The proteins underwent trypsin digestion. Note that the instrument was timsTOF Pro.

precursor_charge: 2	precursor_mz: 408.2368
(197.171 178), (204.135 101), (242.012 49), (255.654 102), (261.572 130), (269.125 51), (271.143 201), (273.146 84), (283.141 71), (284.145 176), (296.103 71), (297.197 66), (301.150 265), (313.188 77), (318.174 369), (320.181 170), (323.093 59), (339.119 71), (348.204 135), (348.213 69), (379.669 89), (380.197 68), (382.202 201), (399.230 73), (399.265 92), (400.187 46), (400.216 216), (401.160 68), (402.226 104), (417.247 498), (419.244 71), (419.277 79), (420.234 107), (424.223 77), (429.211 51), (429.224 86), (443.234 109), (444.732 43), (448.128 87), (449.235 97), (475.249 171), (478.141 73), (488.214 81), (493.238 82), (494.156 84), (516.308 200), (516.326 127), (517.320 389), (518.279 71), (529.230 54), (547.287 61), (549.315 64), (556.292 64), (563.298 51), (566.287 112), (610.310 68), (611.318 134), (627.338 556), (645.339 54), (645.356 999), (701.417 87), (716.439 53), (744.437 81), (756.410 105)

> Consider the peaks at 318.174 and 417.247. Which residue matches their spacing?
A gap of 99.073 fits valine (V), residue mass 99.068.

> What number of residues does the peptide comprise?
Length: 8 residues.

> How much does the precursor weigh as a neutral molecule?
814.459 Da, from (m/z − 1.00728) × 2.

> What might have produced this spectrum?
AVEVVNGK
Reliability: 0.99

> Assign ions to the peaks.
y6: 645.36
y6-H2O: 627.34
y4: 417.25
y3: 318.17
y3-NH3: 301.15
y4-NH3: 400.22
int VNG: 271.14
y5: 516.31
y2: 204.14
y7: 744.44
int VVN: 313.19
b4: 399.23